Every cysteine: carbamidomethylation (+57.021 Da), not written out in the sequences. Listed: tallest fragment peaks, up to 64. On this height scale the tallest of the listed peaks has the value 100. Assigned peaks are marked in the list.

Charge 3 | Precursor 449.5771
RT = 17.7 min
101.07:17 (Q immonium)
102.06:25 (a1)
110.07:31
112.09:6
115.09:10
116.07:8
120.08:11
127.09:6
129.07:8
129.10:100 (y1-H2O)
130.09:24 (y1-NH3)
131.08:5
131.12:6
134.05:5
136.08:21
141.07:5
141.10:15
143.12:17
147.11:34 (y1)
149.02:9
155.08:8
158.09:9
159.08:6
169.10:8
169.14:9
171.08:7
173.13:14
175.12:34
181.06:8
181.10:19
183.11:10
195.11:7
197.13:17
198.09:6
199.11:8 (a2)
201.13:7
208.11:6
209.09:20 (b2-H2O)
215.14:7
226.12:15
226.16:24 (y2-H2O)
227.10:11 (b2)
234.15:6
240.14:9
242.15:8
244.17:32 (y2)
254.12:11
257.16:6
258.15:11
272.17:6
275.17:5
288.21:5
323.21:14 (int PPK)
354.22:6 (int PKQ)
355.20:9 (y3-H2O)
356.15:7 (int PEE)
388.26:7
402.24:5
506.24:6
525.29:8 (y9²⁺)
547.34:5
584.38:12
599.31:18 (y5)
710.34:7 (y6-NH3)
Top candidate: EPAPPKQPEEPK (90%)
Molecular formula: C60H95N15O20; Theoretical neutral mass: 1345.6878 Da; Precursor error: +16.1 ppm; Bond coverage: 5 of 11; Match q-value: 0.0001; Protein match: Prosaposin (Psap, P10960); Protein positions: 411-422; Organism: Rattus norvegicus; Observed mass: 1345.709 Da; Order taken from the database: E1-P2, P4-Q7, P8-E10

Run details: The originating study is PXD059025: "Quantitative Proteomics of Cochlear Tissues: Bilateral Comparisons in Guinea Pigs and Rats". Species in the dataset: Rattus norvegicus and Cavia porcellus. Conditions of this sample: run type: fraction series; material: cochlea (whole tissue); health: healthy; extract: SDS-PAGE in-gel trypsin digest; fraction: gel slice 4. Protease used: trypsin. Fragmentation was carried out by HCD, with Q Exactive as the instrument.